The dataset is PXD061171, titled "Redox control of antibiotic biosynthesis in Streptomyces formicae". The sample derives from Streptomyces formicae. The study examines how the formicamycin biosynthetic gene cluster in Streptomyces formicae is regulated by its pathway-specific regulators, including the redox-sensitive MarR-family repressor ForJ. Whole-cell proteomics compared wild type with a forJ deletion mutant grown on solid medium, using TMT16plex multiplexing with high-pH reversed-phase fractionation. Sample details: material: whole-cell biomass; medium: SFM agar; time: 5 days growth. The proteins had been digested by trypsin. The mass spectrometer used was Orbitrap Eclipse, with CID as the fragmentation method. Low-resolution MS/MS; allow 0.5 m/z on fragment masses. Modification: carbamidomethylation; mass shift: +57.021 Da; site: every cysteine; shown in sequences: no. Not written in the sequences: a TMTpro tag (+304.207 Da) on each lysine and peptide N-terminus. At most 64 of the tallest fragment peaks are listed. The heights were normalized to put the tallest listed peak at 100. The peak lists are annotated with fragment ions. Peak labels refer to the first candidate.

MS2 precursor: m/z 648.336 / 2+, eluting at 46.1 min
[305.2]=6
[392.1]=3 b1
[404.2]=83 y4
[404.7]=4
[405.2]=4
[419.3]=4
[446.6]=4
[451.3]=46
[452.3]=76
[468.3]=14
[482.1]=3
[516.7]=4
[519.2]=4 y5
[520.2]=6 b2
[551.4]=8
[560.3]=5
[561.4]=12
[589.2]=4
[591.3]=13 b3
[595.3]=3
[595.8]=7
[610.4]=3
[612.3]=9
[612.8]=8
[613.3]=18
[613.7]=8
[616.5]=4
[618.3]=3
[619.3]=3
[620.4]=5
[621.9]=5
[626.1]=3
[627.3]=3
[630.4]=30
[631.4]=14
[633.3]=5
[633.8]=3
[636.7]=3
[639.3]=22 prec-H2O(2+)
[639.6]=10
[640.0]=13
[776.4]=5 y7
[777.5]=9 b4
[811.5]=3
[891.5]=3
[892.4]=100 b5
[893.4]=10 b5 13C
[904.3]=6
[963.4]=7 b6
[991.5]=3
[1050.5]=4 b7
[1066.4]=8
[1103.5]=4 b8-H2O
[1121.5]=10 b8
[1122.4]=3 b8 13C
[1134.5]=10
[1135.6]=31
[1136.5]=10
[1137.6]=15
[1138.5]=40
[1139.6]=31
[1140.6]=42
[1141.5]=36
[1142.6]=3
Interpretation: SQAWDASAR (confidence 99%)
Molecular formula: C49[13C]7H87N15[15N]2O18; Calculated mass: 1294.6591 Da; Bond coverage: 8 of 8; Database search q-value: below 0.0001; Taxon: Streptomyces formicae; Precursor neutral mass: 1294.657 Da; Stretches of unproven order: none